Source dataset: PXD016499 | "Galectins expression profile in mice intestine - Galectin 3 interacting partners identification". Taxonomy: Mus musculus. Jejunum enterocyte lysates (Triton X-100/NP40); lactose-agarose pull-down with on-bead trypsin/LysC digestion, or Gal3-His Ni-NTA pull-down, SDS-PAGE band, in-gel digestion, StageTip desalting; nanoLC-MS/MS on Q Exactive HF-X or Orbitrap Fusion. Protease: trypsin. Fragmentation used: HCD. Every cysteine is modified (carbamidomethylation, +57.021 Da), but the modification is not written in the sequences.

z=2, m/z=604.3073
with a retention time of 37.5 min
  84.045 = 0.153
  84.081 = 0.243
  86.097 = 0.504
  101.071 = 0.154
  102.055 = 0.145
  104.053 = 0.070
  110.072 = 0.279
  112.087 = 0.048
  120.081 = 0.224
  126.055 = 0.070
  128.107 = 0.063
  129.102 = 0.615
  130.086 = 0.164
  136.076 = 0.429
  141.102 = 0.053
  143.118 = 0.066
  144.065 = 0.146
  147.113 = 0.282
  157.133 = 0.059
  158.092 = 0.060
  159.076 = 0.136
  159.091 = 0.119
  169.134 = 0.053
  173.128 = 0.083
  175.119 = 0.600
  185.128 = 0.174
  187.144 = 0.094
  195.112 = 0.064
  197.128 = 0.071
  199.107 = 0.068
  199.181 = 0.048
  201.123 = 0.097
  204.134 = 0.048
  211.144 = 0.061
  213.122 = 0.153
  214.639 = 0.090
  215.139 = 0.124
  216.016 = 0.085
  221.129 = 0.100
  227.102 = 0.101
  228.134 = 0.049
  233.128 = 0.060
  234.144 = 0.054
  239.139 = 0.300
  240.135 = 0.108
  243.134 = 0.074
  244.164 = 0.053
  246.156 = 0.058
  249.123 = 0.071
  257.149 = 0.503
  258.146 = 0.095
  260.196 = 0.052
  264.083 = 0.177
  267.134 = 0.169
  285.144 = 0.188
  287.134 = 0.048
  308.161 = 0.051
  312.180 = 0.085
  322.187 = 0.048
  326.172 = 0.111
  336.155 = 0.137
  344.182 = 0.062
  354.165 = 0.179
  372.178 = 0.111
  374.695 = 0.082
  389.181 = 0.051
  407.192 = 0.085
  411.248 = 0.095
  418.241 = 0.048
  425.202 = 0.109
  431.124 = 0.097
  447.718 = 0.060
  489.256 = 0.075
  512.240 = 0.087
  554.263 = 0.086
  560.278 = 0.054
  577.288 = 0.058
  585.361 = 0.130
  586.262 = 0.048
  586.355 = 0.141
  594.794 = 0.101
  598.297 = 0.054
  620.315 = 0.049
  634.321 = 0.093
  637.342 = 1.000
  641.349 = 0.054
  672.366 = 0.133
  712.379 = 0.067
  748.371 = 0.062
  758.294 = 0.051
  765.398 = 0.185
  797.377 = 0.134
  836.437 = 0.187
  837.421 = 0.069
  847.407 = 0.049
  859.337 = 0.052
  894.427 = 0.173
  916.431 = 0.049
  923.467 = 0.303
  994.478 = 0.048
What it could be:
1. [+42.0106]-ELSAQPEVHR (weak)
Measured neutral mass: 1206.600 Da
Peak identities: 637.342 [y5]; 175.119 [y1]; 86.097 [imm(L/I)]; 257.149 [a2]; 923.467 [y8]; 110.072 [imm(H)]; 285.144 [b2]; 836.437 [y7]; 765.398 [y6]; 354.165 [b3-H2O]; 267.134 [b2-H2O]; 101.071 [imm(Q)]; 84.045 [imm(E-H2O)]; 144.065 [a1]; 102.055 [imm(E)]; 797.377 [b7]; 372.178 [b3]; 326.172 [internal PEV]; 425.202 [b4-H2O]; 411.248 [y3]; 312.180 [y2]; 374.695 [y6-NH3^2+]; 344.182 [a3]; 748.371 [y6-NH3]; 158.092 [y1-NH3]; 308.161 [internal PEV-H2O]; 620.315 [y5-NH3]; 287.134 [internal SAQ]; 112.087 [imm(R-NH3)]